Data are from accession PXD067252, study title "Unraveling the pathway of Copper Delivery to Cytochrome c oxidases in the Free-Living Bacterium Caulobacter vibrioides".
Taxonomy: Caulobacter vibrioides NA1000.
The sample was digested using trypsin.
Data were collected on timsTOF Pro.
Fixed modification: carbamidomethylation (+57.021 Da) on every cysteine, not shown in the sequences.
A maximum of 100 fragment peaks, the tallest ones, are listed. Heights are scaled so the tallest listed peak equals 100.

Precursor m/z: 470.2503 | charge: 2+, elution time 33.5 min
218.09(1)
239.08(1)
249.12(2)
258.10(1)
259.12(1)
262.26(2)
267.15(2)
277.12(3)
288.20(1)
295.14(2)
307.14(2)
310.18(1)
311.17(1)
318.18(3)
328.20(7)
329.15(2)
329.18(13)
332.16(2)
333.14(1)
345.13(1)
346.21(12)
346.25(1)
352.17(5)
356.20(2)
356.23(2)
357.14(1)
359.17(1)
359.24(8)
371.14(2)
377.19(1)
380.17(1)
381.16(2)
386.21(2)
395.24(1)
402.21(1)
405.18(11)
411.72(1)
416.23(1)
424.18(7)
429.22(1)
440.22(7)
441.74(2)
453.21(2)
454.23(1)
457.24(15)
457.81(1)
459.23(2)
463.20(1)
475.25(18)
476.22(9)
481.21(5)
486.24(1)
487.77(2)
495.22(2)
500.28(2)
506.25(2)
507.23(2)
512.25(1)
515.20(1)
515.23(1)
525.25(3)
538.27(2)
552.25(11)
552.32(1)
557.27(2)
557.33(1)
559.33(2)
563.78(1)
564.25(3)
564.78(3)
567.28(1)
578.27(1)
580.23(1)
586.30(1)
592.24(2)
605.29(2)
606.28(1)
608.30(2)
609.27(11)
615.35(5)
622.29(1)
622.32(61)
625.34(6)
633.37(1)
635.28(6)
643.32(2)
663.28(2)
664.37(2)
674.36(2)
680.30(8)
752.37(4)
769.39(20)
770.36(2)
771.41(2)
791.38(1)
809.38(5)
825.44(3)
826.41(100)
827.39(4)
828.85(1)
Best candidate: IGFFEQAK
Reliability: 99%
Runners-up: none found
Mods: none; Elemental formula: C45H66N10O12; Precursor error: -0.1 ppm; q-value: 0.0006; Protein's organism: Caulobacter vibrioides; Observed mass: 938.486 Da
Peak identities:
y3	346.21
y4	475.25
y5	622.32
y6	769.39
y7	826.41
b3	318.18
y3-H2O	328.20
y3-NH3	329.18
y4-H2O	457.24
y5-NH3	605.29
y6-NH3	752.37
y7-NH3	809.38
int FE-CO	249.12
int FF-CO	267.15
int FE	277.12
int FF	295.14
int EQA	329.15
int GFF	352.17
int FEQ	405.18
int FEQA	476.22
int GFFE	481.21
int FFEQ	552.25